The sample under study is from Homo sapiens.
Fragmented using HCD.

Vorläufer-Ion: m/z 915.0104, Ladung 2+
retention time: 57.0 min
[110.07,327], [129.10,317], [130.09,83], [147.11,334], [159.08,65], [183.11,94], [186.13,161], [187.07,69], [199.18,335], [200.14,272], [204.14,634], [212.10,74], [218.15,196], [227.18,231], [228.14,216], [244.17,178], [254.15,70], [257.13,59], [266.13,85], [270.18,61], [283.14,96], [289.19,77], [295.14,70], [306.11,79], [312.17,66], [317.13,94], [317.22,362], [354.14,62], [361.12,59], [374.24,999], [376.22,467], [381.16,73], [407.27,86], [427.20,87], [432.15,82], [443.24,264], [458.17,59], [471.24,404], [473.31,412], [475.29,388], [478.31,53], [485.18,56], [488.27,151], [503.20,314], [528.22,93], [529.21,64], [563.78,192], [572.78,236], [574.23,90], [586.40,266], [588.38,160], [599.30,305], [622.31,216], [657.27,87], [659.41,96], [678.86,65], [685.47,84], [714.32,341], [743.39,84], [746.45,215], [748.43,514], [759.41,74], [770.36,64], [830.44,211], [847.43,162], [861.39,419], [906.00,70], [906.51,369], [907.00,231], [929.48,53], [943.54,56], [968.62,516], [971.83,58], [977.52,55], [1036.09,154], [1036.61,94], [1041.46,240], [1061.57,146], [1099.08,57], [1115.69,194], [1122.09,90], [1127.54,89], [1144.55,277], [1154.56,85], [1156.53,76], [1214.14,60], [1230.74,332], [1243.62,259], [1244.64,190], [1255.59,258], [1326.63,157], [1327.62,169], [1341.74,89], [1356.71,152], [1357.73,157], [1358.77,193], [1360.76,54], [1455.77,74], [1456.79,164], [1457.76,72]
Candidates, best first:
1. YGLHQDFPSVVLVGLGK | 99%
PTMs: none; Molecular formula: C86H133N21O23; Monoisotopic mass: 1827.9883 Da; Precursor error: +9.8 ppm; Taxon: Homo sapiens; Residues whose order the peaks leave open: Y1-L3, P8-V10
Ions assigned: 110.07 imm H, 129.10 y1-H2O, 130.09 y1-NH3, 147.11 y1, 186.13 y2-H2O, 204.14 y2, 228.14 internal GLG, 266.13 internal HQ, 270.18 internal LVG, 317.22 y3, 374.24 y4, 381.16 internal HQD, 443.24 a4, 471.24 b4, 473.31 y5, 563.78 b10-H2O^2, 572.78 b10^2, 586.40 y6, 599.30 b5, 622.31 b11^2, 678.86 b12^2, 685.47 y7, 714.32 b6, 748.43 y14^2, 861.39 b7, 906.00 precursor-H2O^2, 906.51 precursor-NH3^2, 968.62 y10, 1115.69 y11, 1127.54 b10-NH3, 1144.55 b10, 1230.74 y12, 1243.62 b11, 1341.74 y13-NH3, 1356.71 b12, 1357.73 b12 M+1, 1358.77 y13, 1455.77 b13